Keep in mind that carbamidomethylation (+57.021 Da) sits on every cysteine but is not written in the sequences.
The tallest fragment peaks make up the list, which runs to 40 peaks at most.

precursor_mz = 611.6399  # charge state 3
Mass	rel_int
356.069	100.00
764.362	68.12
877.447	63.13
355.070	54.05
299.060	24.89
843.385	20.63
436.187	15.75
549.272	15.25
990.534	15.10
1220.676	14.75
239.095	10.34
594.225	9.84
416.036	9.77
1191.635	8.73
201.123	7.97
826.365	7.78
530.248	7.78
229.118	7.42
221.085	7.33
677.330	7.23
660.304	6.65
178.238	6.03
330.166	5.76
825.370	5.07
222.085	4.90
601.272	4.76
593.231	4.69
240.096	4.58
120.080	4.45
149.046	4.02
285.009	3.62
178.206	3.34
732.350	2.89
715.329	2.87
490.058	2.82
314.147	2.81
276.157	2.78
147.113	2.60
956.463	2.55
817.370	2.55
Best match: LDTAEANQLLSQLCEK - 99%
Formula: C76H129N21O29S | Monoisotopic mass: 1831.8986 Da | Error: -0.4 ppm | Backbone bonds with an ion: 12 of 15 | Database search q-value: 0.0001 | Protein's organism: Trichoplusia ni | Neutral mass: 1831.898 Da | Order not fixed by the main ion series: L1-D2, A4-E5, A6-N7
Matched peaks: y6 (764.36); y7 (877.45); b8 (843.39); y3 (436.19); y4 (549.27); y8 (990.53); a2 (201.12); b8-NH3 (826.37); b5 (530.25); b2 (229.12); y5 (677.33); y5-NH3 (660.30); b3 (330.17); b8-H2O (825.37); b7 (715.33); internal ANQ (314.15); y2 (276.16); y1 (147.11); b9 (956.46)

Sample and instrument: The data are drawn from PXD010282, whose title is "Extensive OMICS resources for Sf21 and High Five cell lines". The study's record names Spodoptera frugiperda and Trichoplusia ni. Sample conditions: strain: High Five; material: cells; extract: tryptic peptides, high pH reversed-phase prefractionated; method: MaxQuant Andromeda peak list, HCD FTMS. Enzyme used for proteolysis: trypsin. The software merged each recognised isotope cluster into one peak at charge 1.